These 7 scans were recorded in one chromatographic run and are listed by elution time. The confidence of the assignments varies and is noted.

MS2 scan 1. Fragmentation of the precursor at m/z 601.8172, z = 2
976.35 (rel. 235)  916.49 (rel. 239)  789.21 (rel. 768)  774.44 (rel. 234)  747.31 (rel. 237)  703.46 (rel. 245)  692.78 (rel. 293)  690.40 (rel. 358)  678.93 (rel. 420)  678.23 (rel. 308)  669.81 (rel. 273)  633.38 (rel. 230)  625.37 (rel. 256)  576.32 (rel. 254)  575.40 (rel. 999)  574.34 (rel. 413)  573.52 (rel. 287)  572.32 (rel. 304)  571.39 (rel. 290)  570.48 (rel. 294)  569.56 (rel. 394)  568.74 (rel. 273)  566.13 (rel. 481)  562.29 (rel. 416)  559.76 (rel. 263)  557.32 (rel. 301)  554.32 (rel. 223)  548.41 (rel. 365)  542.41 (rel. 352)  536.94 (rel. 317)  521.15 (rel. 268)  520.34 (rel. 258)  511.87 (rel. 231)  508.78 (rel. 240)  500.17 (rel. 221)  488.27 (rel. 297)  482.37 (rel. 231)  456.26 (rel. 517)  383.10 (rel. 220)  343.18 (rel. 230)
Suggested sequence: ADLEAQVESLK
P(correct): 50%
Interpreted peaks:
m/z 482.37: b5-H2O
m/z 500.17: b5
m/z 508.78: y9 2+
m/z 575.40: y5
m/z 576.32: y5 M+1
m/z 703.46: y6
m/z 774.44: y7

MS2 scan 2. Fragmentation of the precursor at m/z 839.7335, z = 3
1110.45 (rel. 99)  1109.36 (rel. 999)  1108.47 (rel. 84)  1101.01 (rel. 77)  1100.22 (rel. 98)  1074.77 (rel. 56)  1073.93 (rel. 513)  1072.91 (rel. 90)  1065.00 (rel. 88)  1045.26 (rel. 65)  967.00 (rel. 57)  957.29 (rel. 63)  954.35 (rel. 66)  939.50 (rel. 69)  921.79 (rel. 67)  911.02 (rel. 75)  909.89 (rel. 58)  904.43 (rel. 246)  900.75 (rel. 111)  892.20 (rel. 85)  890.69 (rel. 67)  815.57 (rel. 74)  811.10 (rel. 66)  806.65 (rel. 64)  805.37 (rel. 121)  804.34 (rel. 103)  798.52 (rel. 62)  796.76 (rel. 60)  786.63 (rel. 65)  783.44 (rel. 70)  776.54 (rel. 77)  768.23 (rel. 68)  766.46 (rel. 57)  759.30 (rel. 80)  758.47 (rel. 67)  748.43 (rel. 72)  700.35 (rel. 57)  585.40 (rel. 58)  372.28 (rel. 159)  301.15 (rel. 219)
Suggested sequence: EEMSQLTGQNSGDVN[Deamidated]VEINVAPGK
P(correct): 45%
Next best: EEMSQLTGQNSGDVNVEINVAPGK as its M+1 isotope [15%]; EEMSQLTGQN[Deamidated]SGDVNVEINVAPGK [10%]; EEMSQLTGQ[Deamidated]NSGDVNVEINVAPGK [5%]
Interpreted peaks (top candidate):
m/z 301.15: y3
m/z 372.28: y4
m/z 585.40: y6
m/z 748.43: y15-H2O 2+
m/z 900.75: y18 2+
m/z 957.29: y19 2+
m/z 967.00: b18 2+
m/z 1073.93: b20 2+
m/z 1100.22: b21-H2O 2+
m/z 1109.36: b21 2+

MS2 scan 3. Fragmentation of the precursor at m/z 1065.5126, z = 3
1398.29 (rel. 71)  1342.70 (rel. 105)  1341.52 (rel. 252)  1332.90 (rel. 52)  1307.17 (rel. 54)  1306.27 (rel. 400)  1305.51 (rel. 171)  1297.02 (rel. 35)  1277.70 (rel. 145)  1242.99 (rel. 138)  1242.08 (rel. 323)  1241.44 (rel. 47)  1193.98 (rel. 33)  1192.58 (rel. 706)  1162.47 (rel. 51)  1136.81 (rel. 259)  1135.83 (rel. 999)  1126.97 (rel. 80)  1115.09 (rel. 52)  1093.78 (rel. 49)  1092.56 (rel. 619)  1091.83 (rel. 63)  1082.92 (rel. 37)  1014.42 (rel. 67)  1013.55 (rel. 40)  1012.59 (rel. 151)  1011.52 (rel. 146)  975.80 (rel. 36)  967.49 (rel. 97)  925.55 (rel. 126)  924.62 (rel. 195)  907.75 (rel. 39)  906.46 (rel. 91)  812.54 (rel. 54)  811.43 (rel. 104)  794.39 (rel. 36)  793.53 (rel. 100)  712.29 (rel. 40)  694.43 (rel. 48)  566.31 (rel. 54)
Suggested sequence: no confident match

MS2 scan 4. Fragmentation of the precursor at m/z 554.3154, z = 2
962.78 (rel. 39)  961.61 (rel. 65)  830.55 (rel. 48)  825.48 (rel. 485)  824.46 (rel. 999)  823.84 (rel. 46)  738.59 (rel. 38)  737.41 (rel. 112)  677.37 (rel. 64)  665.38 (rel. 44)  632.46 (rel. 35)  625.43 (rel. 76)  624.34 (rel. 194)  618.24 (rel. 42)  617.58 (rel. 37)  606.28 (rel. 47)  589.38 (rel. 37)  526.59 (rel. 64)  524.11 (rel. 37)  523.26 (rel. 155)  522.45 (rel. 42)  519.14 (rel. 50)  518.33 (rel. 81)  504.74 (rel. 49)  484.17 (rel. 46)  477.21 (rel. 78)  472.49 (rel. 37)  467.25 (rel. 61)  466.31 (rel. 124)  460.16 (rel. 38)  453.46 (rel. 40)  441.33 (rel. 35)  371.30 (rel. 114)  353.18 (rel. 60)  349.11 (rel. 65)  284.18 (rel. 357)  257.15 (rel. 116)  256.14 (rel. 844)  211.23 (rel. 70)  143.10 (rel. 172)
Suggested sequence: [Carbamidomethyl]-LISLFQAMK
P(correct): 70%
Interpreted peaks:
m/z 143.10: a1
m/z 256.14: a2
m/z 284.18: b2
m/z 349.11: y3
m/z 353.18: b3-H2O
m/z 371.30: b3
m/z 466.31: b4-H2O
m/z 477.21: y4
m/z 624.34: y5
m/z 625.43: y5 M+1
m/z 737.41: y6
m/z 738.59: y6 M+1
m/z 824.46: y7
m/z 825.48: y7 M+1
m/z 830.55: b7
m/z 961.61: b8
m/z 962.78: b8 M+1

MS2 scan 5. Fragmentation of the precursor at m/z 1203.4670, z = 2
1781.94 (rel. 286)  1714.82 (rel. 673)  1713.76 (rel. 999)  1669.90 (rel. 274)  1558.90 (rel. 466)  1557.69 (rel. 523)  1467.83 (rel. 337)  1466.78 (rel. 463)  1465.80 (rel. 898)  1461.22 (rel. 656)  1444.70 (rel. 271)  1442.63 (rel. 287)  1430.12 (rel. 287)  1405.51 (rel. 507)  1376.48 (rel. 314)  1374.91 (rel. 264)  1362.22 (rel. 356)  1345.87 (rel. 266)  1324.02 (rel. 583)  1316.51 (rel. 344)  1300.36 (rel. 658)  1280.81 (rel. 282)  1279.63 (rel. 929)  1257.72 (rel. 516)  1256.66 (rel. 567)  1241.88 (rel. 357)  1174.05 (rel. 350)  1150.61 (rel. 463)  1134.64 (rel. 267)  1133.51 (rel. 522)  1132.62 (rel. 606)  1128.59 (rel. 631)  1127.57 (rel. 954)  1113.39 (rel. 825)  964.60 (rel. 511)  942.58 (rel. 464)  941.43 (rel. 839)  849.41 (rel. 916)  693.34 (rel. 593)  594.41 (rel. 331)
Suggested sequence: [Carbamidomethyl]-DYEEVGVDSVEGEGEEEGEEY
P(correct): 30%
Interpreted peaks:
m/z 594.41: b4
m/z 693.34: b5
m/z 849.41: b7
m/z 941.43: y8
m/z 942.58: y8 M+1
m/z 964.60: b8
m/z 1127.57: y10
m/z 1128.59: y10 M+1
m/z 1132.62: b10-H2O
m/z 1133.51: b10-H2O M+1
m/z 1150.61: b10
m/z 1256.66: y11
m/z 1257.72: y11 M+1
m/z 1279.63: b11
m/z 1280.81: b11 M+1
m/z 1442.63: y13
m/z 1465.80: b13
m/z 1466.78: b13 M+1
m/z 1557.69: y14
m/z 1713.76: y16
m/z 1714.82: y16 M+1

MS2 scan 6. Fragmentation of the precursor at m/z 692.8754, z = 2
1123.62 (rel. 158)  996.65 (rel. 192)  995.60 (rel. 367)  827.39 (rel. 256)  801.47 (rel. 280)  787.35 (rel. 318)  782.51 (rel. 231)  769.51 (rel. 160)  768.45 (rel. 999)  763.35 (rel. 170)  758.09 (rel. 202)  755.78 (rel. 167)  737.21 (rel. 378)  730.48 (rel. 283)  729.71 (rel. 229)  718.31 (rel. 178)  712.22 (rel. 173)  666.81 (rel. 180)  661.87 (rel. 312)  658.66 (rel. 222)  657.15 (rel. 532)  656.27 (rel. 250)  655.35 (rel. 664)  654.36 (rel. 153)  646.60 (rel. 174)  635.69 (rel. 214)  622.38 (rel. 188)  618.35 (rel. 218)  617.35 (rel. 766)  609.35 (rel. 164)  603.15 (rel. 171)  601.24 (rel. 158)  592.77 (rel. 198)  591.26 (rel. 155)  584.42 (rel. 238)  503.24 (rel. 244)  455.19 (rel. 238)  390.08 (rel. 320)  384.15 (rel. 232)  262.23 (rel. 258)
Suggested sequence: [Carbamyl]-VQIAEAINLQDK
P(correct): 90%
Interpreted peaks:
m/z 262.23: y2
m/z 384.15: b3
m/z 390.08: y3
m/z 455.19: b4
m/z 503.24: y4
m/z 584.42: b5
m/z 617.35: y5
m/z 618.35: y5 M+1
m/z 655.35: b6
m/z 656.27: b6 M+1
m/z 730.48: y6
m/z 768.45: b7
m/z 769.51: b7 M+1
m/z 801.47: y7
m/z 995.60: b9
m/z 996.65: b9 M+1
m/z 1123.62: b10

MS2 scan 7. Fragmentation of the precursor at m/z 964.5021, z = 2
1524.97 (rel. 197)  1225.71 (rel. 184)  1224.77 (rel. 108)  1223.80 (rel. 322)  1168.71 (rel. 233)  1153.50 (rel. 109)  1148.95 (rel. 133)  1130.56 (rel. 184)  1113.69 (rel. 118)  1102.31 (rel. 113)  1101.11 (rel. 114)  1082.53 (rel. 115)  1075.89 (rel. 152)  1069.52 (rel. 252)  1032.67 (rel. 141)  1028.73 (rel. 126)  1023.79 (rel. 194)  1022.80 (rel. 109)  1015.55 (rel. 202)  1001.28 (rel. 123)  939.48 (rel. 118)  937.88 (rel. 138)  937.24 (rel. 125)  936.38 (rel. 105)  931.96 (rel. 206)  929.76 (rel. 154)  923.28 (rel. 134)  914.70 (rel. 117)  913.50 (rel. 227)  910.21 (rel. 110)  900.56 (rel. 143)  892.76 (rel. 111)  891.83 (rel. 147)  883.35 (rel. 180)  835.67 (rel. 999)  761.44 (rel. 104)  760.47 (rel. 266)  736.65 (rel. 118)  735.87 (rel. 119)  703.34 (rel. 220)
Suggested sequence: [Carbamyl]-LSVEEAVAAGVVGGEIQEK
P(correct): 40%
Interpreted peaks:
m/z 703.34: y6
m/z 760.47: y7
m/z 761.44: y7 M+1
m/z 913.50: b9
m/z 914.70: b9 M+1
m/z 1015.55: y10
m/z 1069.52: b11
m/z 1168.71: b12
m/z 1225.71: b13
m/z 1524.97: b16

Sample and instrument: The sample is from Homo sapiens. Sample details: strain: 38HK (HPV38 E6/E7-transformed keratinocytes); material: nuclear protein extract; extract: tandem affinity purification (IgG then calmodulin). Digestion of the proteins employed trypsin. MS/MS on LTQ Orbitrap Elite, fragmentation by CID. Fragment m/z values are accurate only to about 0.5.